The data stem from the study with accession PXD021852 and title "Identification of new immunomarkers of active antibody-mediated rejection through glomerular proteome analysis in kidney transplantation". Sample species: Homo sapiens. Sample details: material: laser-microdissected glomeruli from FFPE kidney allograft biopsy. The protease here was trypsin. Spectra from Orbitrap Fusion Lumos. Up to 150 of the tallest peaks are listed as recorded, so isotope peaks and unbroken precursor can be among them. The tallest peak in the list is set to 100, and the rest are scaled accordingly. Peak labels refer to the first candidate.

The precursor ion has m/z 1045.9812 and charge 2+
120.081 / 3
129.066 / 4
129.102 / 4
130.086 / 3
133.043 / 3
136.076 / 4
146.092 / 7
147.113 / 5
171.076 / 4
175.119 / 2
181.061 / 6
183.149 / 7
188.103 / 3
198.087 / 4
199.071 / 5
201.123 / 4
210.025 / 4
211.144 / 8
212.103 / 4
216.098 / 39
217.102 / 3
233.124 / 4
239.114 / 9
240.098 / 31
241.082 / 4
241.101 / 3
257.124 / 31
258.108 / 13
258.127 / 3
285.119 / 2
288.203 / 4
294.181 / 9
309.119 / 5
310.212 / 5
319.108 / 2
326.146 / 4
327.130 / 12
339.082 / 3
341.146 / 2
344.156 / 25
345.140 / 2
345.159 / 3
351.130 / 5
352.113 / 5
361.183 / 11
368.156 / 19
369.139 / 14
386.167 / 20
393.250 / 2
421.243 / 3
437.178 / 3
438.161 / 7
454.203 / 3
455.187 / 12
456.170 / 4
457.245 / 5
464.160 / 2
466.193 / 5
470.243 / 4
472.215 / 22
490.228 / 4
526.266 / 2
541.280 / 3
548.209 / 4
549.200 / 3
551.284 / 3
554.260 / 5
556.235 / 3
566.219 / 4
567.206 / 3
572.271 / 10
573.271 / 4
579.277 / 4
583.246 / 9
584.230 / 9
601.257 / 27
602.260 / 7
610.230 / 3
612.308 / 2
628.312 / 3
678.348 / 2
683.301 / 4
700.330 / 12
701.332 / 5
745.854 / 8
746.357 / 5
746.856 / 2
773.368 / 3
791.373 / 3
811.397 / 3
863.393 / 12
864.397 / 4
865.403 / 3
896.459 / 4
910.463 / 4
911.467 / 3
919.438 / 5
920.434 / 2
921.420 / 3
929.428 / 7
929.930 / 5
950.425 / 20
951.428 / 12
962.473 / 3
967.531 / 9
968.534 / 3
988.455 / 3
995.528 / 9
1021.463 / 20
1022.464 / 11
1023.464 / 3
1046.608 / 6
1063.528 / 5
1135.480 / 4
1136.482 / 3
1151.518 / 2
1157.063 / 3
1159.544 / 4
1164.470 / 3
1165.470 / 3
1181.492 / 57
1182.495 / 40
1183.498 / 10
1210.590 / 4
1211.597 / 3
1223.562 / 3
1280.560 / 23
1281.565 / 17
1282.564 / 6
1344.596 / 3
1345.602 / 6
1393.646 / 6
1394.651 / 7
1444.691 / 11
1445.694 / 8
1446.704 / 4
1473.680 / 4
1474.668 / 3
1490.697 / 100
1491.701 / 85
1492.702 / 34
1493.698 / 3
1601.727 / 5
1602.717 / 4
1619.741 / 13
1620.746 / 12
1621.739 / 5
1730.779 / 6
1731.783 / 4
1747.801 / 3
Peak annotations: 147.113 y1; 294.181 y2; 457.245 y3; 572.271 y4; 700.330 y5; 863.393 y6; 950.425 y7; 1021.463 y8; 1181.492 y9; 1280.560 y10; 1393.646 y11; 1490.697 y12; 745.854 y12++; 1619.741 y13; 1747.801 y14; 216.098 b2; 344.156 b3; 472.215 b4; 601.257 b5; 811.397 b7; 910.463 b8; 129.102 y1-H2O; 130.086 y1-NH3; 554.260 y4-H2O; 683.301 y5-NH3; 1164.470 y9-NH3; 1473.680 y12-NH3; 1601.727 y13-H2O; 1730.779 y14-NH3; 929.428 y15-H2O++; 198.087 b2-H2O; 199.071 b2-NH3; 326.146 b3-H2O; 327.130 b3-NH3; 454.203 b4-H2O; 455.187 b4-NH3; 583.246 b5-H2O; 584.230 b5-NH3; 188.103 a2; 183.149 internal-PL-CO; 211.144 internal-PL; 240.098 internal-QE-H2O; 257.124 internal-QQ; 258.108 internal-QE; 310.212 internal-PLV; 319.108 internal-C[+57.0215]AS; 368.156 internal-QQE-H2O; 386.167 internal-QQE; 470.243 internal-PLVC[+57.0215]; 541.280 internal-PLVC[+57.0215]A; 628.312 internal-PLVC[+57.0215]AS; 120.081 Imm-F; 133.043 Imm-C(cam); 136.076 Imm-Y; 217.102 b2 13C; 241.101 internal-QE-H2O 13C; 258.127 internal-QQ 13C; 345.159 b3 13C; 573.271 y4 13C; 602.260 b5 13C; 701.332 y5 13C; 746.357 y12++ 13C; 746.856 y12++ 13C2; 864.397 y6 13C; 865.403 y6 13C2; 911.467 b8 13C; 929.930 y15-H2O++ 13C; 951.428 y7 13C; 1022.464 y8 13C; 1023.464 y8 13C2; 1165.470 y9-NH3 13C; 1182.495 y9 13C; 1183.498 y9 13C2; 1281.565 y10 13C; 1282.564 y10 13C2; 1394.651 y11 13C; 1491.701 y12 13C; 1492.702 y12 13C2; 1493.698 y12 13C3; 1602.717 y13-H2O 13C; 1620.746 y13 13C; 1621.739 y13 13C2; 1731.783 y14-NH3 13C
Proposed sequence: SQQQEPLVC[+57.0215]ASYQS[+27.9949]YFK
How sure: good, 90%
Mods: carbamidomethylation on C9 and formylation on S14; Formula: C92H135N23O31S; Monoisotopic mass: 2089.9415 Da; Precursor error: +3.0 ppm; Matched intensity: 78%; Cleavages seen: 15 of 16; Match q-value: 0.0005; Organism: Homo sapiens; Residues whose order the peaks leave open: S1-Q2